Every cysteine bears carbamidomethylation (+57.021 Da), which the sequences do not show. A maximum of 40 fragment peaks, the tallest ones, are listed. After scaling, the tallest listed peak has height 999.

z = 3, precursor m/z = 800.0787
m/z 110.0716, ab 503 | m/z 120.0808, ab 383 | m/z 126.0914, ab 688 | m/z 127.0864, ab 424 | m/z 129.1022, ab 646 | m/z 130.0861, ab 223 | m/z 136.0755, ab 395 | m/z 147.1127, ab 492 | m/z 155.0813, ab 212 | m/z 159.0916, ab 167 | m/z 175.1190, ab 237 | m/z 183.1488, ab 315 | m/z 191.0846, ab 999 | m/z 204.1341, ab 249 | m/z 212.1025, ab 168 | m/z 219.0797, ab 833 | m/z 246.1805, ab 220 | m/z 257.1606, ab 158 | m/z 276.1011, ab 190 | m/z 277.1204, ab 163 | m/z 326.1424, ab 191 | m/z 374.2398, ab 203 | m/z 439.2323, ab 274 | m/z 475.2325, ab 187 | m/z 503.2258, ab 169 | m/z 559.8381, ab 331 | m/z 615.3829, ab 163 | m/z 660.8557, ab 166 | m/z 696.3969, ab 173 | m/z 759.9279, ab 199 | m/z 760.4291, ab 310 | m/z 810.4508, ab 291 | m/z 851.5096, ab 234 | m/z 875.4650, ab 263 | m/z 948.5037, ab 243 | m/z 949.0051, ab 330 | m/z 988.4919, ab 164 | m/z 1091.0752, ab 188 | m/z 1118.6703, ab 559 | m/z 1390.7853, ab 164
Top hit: M(ox)AGGGLFETGAGGSAPK(ac)HVQQLVK (0.90)
Elemental formula: C104H168N30O33S; Calculated mass: 2397.2111 Da; Explained intensity: 74%; Bond coverage: 11 of 23; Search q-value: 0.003; Protein match: Isocitrate dehydrogenase [NADP] (idh, Q9KZF3); Observed mass: 2397.214 Da
Interpreted peaks: 191.0846 a2, 219.0797 b2, 126.0914 imm(K(ac)-NH3), 129.1022 y1-H2O, 1118.6703 y9, 110.0716 imm(H), 147.1127 y1, 120.0808 imm(F), 559.8381 y9++, 949.0051 y18++ isotope, 760.4291 y15++ isotope, 810.4508 y16++, 439.2323 b6-CH4SO, 948.5037 y18++, 851.5096 y7, 130.0861 y1-NH3, 246.1805 y2, 155.0813 b2-CH4SO, 759.9279 y15++, 276.1011 b3, 475.2325 a6, 503.2258 b6, 212.1025 b3-CH4SO, 1390.7853 y13, 615.3829 y5, 277.1204 internal FE

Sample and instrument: Material from Streptomyces coelicolor was analysed. The sample was digested using trypsin. MS2 spectra: HCD, acquired on Q Exactive HF-X.